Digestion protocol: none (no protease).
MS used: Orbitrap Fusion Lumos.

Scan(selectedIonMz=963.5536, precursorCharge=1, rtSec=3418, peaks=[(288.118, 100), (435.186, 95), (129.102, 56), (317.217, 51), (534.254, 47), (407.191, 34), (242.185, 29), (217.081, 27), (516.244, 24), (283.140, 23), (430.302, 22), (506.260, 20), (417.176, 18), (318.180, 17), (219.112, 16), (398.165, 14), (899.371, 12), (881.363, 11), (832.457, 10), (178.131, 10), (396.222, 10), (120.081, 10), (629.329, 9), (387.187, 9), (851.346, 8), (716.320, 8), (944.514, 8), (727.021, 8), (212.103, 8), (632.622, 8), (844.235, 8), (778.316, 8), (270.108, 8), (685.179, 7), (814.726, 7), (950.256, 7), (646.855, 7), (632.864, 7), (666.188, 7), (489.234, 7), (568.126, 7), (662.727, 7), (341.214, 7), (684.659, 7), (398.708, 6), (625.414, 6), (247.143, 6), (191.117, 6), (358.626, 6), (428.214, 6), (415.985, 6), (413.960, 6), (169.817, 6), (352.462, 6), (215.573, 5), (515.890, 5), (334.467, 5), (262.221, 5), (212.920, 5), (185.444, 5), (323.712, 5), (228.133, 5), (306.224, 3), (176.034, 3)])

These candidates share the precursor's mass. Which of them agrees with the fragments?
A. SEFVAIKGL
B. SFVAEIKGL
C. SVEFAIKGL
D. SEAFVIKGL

SEAFVIKGL, choice D. Ion matches (b and y): 5 for A, 4 for B, 4 for C and 7 for D.

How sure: near certain, 99%
Peak annotations:
- 120.081: immonium F
- 191.117: internal AF-CO
- 217.081: b2
- 219.112: internal AF
- 242.185: internal IK
- 247.143: internal FV
- 288.118: b3
- 317.217: y3
- 318.180: internal AFV
- 407.191: a4
- 417.176: b4-H2O
- 430.302: y4
- 435.186: b4
- 506.260: a5
- 516.244: b5-H2O
- 534.254: b5
- 629.329: b6-H2O
- 832.457: b8